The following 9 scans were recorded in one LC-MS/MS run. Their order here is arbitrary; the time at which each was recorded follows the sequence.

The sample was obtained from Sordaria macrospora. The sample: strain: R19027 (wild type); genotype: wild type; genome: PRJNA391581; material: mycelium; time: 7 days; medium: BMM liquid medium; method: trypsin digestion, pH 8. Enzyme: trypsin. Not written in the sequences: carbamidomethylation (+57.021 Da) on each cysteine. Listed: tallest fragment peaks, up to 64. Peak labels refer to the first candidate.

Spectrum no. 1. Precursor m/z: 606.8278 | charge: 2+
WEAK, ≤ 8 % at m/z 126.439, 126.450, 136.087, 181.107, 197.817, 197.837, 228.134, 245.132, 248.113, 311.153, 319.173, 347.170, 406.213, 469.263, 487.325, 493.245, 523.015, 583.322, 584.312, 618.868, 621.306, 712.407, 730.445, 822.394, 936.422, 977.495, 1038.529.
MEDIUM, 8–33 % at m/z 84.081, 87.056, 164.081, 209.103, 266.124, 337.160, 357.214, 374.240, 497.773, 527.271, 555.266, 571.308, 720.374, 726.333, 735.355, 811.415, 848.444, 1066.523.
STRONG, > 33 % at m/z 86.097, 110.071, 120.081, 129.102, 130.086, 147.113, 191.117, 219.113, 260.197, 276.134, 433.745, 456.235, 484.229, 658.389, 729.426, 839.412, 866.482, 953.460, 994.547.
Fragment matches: 729.426 -> y7 | 953.460 -> b10 | 276.134 -> b3 | 658.389 -> y6 | 86.097 -> Imm-L/I | 191.117 -> a2 | 433.745 -> y8++ | 147.113 -> y1 | 866.482 -> y8 | 129.102 -> y1-H2O | 110.071 -> Imm-H | 120.081 -> Imm-F | 839.412 -> b9 | 260.197 -> y2 | 484.229 -> b5 | 994.547 -> y10 | 456.235 -> a5 | 219.113 -> b2 | 130.086 -> y1-NH3 | 555.266 -> b6 | 726.333 -> b8 | 497.773 -> y10++ | 84.081 -> Imm-K-NH3 | 571.308 -> y11++ | 374.240 -> y3 | 87.056 -> Imm-N | 209.103 -> internal-AH | 266.124 -> internal-GAH | 527.271 -> a6 | 357.214 -> y3-NH3 | 337.160 -> internal-GAHA | 811.415 -> a9 | 347.170 -> b4 | 469.263 -> y9++ | 487.325 -> y4 | 936.422 -> b10-NH3 | 228.134 -> internal-NL | 822.394 -> b9-NH3 | 712.407 -> y7-NH3 | 181.107 -> internal-AH-CO
Suggested sequence: AFGAHAGNLNLK (prob. 0.99)
Retention time: 22.8 min

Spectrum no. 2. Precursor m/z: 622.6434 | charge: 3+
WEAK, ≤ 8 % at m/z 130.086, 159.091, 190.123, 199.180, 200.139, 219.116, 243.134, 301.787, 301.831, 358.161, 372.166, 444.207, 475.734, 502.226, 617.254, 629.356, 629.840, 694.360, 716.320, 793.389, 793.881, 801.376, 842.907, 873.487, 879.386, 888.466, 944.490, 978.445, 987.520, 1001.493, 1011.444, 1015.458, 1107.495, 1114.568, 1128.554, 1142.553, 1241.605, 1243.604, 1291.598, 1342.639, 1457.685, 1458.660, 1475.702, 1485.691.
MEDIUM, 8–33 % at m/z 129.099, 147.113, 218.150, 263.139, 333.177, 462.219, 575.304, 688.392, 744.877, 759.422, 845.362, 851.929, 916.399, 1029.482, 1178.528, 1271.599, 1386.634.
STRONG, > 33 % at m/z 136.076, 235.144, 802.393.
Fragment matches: 136.076 -> Imm-Y | 235.144 -> a2 | 802.393 -> y14++ | 218.150 -> y2 | 744.877 -> y13++ | 575.304 -> y5 | 263.139 -> b2 | 851.929 -> y15++ | 147.113 -> y1 | 759.422 -> y7 | 462.219 -> y4 | 333.177 -> y3 | 1178.528 -> b10 | 688.392 -> y6 | 888.466 -> y8 | 793.389 -> y14-H2O++ | 130.086 -> y1-NH3 | 879.386 -> b7 | 1107.495 -> b9 | 358.161 -> internal-LED | 793.881 -> y14-NH3++ | 444.207 -> y4-H2O | 243.134 -> internal-LE | 978.445 -> b8 | 200.139 -> y2-H2O | 629.840 -> y11++ | 694.360 -> y12++ | 502.226 -> internal-DTER
Suggested sequence: YVDTERDVEALLEDAK (prob. 0.99)
Retention time: 64.2 min

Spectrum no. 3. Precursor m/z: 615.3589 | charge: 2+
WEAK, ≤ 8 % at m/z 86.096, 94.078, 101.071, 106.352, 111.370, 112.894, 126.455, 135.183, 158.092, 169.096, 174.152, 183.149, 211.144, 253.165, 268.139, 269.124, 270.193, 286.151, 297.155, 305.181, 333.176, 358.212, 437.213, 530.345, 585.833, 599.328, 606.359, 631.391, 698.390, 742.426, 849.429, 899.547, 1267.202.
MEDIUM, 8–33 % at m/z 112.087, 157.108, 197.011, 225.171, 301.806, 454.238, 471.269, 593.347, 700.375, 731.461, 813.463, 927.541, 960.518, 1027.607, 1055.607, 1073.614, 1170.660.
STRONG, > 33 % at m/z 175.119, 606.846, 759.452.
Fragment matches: 606.846 -> p-NH3++ | 759.452 -> b6 | 175.119 -> y1 | 1073.614 -> y9 | 960.518 -> y8 | 1055.607 -> b9 | 454.238 -> y4-NH3 | 927.541 -> b8 | 157.108 -> y1-H2O | 471.269 -> y4 | 112.087 -> Imm-R-NH3 | 700.375 -> y6 | 731.461 -> a6 | 1027.607 -> a9 | 813.463 -> y7 | 742.426 -> b6-NH3 | 530.345 -> b4 | 631.391 -> b5 | 899.547 -> a8 | 297.155 -> internal-QPA | 286.151 -> y2-NH3 | 86.096 -> Imm-L/I | 606.359 -> p-H2O++ | 253.165 -> b2-NH3 | 270.193 -> b2 | 158.092 -> y1-NH3 | 101.071 -> Imm-Q | 599.328 -> y5 | 169.096 -> internal-PA
Suggested sequence: RLFLTQPAQR (prob. 0.99)
Retention time: 24.5 min

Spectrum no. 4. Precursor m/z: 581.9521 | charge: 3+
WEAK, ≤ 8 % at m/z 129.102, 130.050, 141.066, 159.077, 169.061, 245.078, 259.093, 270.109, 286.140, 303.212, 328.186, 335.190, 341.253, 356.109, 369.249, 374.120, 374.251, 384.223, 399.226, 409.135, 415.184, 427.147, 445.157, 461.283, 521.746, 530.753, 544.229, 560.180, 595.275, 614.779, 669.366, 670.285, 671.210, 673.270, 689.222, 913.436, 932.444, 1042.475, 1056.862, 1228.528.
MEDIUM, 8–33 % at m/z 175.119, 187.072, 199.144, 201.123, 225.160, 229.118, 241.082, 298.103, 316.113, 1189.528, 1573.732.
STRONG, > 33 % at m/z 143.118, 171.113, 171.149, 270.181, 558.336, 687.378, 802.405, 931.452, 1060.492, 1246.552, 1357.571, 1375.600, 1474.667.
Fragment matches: 143.118 -> a2 | 558.336 -> y5 | 1246.552 -> y11 | 1375.600 -> y12 | 171.113 -> b2 | 171.149 -> internal-VV-CO | 802.405 -> y7 | 1474.667 -> y13 | 1060.492 -> y9 | 931.452 -> y8 | 270.181 -> b3 | 687.378 -> y6 | 1573.732 -> y14 | 199.144 -> internal-VV | 175.119 -> y1 | 229.118 -> internal-VE | 201.123 -> internal-VE-CO | 187.072 -> internal-EG | 298.103 -> internal-EGE-H2O | 241.082 -> internal-EE-H2O | 1189.528 -> y10 | 316.113 -> internal-EGE | 259.093 -> internal-EE | 461.283 -> y4 | 913.436 -> y8-H2O | 669.366 -> y6-H2O | 445.157 -> internal-EGEE | 374.120 -> internal-EED | 415.184 -> internal-VEGE | 159.077 -> internal-SA | 356.109 -> internal-EED-H2O | 530.753 -> y9++ | 303.212 -> y2 | 521.746 -> y9-H2O++ | 169.061 -> internal-EG-H2O | 286.140 -> internal-VEG | 369.249 -> b4 | 328.186 -> internal-VVE | 245.078 -> internal-ED | 1042.475 -> y9-H2O | 614.779 -> y11-H2O++ | 595.275 -> y10++ | 374.251 -> y3 | 335.190 -> y6-H2O++ | 384.223 -> internal-PSAK | 141.066 -> internal-SA-H2O | 341.253 -> a4
Suggested sequence: AVVVEGEEEDEPSAKR (prob. 0.99)
Retention time: 15.8 min

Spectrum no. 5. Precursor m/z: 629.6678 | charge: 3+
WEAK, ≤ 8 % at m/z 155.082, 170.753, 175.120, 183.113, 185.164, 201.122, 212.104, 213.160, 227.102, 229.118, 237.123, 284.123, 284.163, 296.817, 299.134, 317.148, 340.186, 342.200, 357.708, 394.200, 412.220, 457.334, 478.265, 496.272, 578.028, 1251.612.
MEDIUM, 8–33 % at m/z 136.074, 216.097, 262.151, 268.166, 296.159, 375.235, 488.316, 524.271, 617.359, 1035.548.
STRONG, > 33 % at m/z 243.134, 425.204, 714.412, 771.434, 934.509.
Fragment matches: 771.434 -> y7 | 425.204 -> b4 | 934.509 -> y8 | 714.412 -> y6 | 243.134 -> internal-LE | 1035.548 -> y9 | 296.159 -> b3 | 136.074 -> Imm-Y | 488.316 -> y4 | 524.271 -> b5 | 268.166 -> a3 | 375.235 -> y3 | 617.359 -> y5 | 262.151 -> y2 | 216.097 -> internal-SQ | 185.164 -> internal-VL-CO | 175.120 -> y1 | 299.134 -> internal-SQT-H2O | 284.123 -> internal-GPE | 229.118 -> internal-EV | 357.708 -> y6++ | 201.122 -> internal-LS | 227.102 -> internal-PE | 496.272 -> a5 | 317.148 -> internal-SQT | 342.200 -> internal-LEV | 213.160 -> internal-VL | 183.113 -> internal-LS-H2O | 340.186 -> internal-PEL | 155.082 -> a2
Suggested sequence: [Gln->pyro-Glu]-QALEVLSQTYGPELLSR (prob. 0.99)
Retention time: 103.3 min

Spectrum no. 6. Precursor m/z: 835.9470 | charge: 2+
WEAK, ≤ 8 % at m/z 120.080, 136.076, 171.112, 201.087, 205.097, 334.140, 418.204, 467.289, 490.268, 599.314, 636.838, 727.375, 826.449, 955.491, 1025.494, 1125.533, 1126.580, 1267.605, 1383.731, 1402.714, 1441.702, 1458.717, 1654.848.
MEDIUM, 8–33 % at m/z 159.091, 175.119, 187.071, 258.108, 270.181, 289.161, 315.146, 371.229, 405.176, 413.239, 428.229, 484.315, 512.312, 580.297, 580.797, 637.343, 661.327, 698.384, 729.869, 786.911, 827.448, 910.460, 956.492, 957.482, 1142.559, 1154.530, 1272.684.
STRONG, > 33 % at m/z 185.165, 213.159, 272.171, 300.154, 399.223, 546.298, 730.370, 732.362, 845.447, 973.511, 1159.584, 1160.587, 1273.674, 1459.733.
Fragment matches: 1160.587 -> y9 13C | 1159.584 -> y9 | 732.362 -> y6 | 546.298 -> y4 | 973.511 -> y8 | 399.223 -> b4 | 845.447 -> y7 | 185.165 -> a2 | 300.154 -> internal-LGE | 213.159 -> b2 | 289.161 -> y2 | 661.327 -> y5 | 270.181 -> b3 | 371.229 -> a4 | 413.239 -> internal-LGEI | 175.119 -> y1 | 484.315 -> a5 | 698.384 -> b6 | 159.091 -> Imm-W | 1142.559 -> y9-NH3 | 512.312 -> b5 | 315.146 -> internal-WQ | 729.869 -> y12++ | 187.071 -> internal-GE | 580.297 -> y9++ | 428.229 -> internal-IWQ | 1441.702 -> y12-NH3 | 418.204 -> y3 | 636.838 -> y10++ | 171.112 -> internal-LG | 955.491 -> y8-H2O | 826.449 -> b7
Suggested sequence: VLGEIWQIADKENR (prob. 0.99)
Another precursor seems to contribute: FGEAIEDPDTLPDPR/2 at m/z 836.40, with 205.097 -> b2 | 272.171 -> y2 | 334.140 -> b3 | 405.176 -> b4 | 910.460 -> y8 | 1025.494 -> y9 | 1154.530 -> y10
Retention time: 55.5 min

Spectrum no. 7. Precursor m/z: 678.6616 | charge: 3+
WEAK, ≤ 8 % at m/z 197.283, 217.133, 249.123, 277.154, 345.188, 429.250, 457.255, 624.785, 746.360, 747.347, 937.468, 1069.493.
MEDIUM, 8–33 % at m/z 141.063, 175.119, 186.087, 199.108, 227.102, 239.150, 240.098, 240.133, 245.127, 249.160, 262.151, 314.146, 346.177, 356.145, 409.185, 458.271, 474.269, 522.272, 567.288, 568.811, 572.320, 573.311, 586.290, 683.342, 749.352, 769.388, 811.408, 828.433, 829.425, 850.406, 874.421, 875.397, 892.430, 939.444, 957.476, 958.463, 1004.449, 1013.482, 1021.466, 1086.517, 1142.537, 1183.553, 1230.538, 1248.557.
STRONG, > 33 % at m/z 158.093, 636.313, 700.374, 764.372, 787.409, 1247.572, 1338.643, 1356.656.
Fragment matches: 636.313 -> y5 | 764.372 -> y6 | 700.374 -> y6-CH4SO | 787.409 -> b7 | 158.093 -> a2 | 1247.572 -> y10 | 892.430 -> y7 | 227.102 -> internal-PE | 314.146 -> b3 | 409.185 -> y3 | 1230.538 -> y10-NH3 | 828.433 -> y7-CH4SO | 957.476 -> y8-CH4SO | 522.272 -> y4 | 262.151 -> y2 | 186.087 -> b2 | 1021.466 -> y8 | 356.145 -> internal-PEE | 199.108 -> internal-TP | 474.269 -> internal-KPFT | 346.177 -> internal-PFT | 1086.517 -> y9-CH4SO | 875.397 -> y7-NH3 | 175.119 -> y1 | 1004.449 -> y8-NH3 | 874.421 -> y7-H2O | 458.271 -> y4-CH4SO | 1142.537 -> b10 | 245.127 -> y2-NH3 | 345.188 -> y3-CH4SO | 747.347 -> y6-NH3 | 249.123 -> internal-FT | 746.360 -> y6-H2O
Suggested sequence: NAQKPFTPEEQQNLM[Oxidation]SR (prob. 0.99)
Retention time: 21.9 min

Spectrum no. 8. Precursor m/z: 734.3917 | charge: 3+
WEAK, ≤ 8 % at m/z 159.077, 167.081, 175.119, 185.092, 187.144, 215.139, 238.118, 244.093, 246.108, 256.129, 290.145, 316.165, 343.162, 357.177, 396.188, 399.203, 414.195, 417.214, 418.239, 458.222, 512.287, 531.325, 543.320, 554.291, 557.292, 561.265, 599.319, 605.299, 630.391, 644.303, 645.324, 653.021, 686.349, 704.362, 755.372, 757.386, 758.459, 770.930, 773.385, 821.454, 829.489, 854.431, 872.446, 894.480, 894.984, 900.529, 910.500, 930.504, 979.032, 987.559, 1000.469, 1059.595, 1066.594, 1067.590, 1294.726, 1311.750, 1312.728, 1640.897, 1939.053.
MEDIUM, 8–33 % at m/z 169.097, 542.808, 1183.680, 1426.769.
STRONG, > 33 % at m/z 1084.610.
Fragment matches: 1084.610 -> y10 | 1426.769 -> y13 | 542.808 -> y10++ | 1183.680 -> y11 | 169.097 -> internal-PA | 244.093 -> internal-DQ | 159.077 -> b2 | 987.559 -> y9 | 829.489 -> y7 | 531.325 -> y4 | 238.118 -> internal-SPA-H2O | 630.391 -> y5 | 1640.897 -> y15 | 357.177 -> internal-IDQ | 758.459 -> y6 | 175.119 -> y1 | 1311.750 -> y12 | 900.529 -> y8 | 645.324 -> internal-PAFTID | 316.165 -> internal-PAF | 1067.590 -> y10-NH3 | 246.108 -> b3 | 458.222 -> internal-TIDQ | 417.214 -> internal-PAFT | 1294.726 -> y12-NH3 | 418.239 -> y3 | 256.129 -> internal-SPA | 343.162 -> b4 | 414.195 -> b5 | 185.092 -> internal-SP | 561.265 -> b6 | 187.144 -> internal-TI-CO | 894.480 -> y16++ | 1066.594 -> y10-H2O | 396.188 -> b5-H2O | 757.386 -> b8-H2O | 644.303 -> b7-H2O | 1000.469 -> b10-H2O | 215.139 -> internal-TI | 290.145 -> y2 | 167.081 -> internal-SP-H2O | 554.291 -> internal-PSAAQV
Suggested sequence: TGSPAFTIDQVPSAAQVLKDR (prob. 0.99)
Retention time: 63.5 min

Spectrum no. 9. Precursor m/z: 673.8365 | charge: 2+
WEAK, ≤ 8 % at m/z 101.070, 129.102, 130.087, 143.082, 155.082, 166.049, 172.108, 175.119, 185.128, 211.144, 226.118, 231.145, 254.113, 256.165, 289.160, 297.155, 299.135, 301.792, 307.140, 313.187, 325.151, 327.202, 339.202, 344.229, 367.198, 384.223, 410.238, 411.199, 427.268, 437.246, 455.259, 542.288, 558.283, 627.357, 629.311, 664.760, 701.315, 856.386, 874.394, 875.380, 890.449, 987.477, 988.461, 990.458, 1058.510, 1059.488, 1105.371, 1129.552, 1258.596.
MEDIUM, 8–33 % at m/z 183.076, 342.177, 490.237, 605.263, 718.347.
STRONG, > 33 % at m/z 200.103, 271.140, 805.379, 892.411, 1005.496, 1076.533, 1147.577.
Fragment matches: 892.411 -> y8 | 1147.577 -> y11 | 1005.496 -> y9 | 200.103 -> b2 | 271.140 -> b3 | 805.379 -> y7 | 1076.533 -> y10 | 490.237 -> y4 | 342.177 -> b4 | 183.076 -> b2-NH3 | 605.263 -> y5 | 718.347 -> y6 | 256.165 -> internal-AAL | 325.151 -> b4-NH3 | 427.268 -> a5 | 874.394 -> y8-H2O | 455.259 -> b5 | 254.113 -> b3-NH3 | 629.311 -> y12-H2O++ | 175.119 -> y1 | 875.380 -> y8-NH3 | 384.223 -> internal-QAAL | 172.108 -> a2 | 1129.552 -> y11-H2O | 101.070 -> Imm-Q | 987.477 -> y9-H2O | 437.246 -> b5-H2O | 1058.510 -> b11 | 988.461 -> y9-NH3 | 289.160 -> y2 | 143.082 -> internal-AA | 701.315 -> y6-NH3 | 185.128 -> internal-AL | 542.288 -> b6 | 1258.596 -> y12-NH3
Suggested sequence: AQAALSSLDSNNR (prob. 0.99)
Retention time: 22.6 min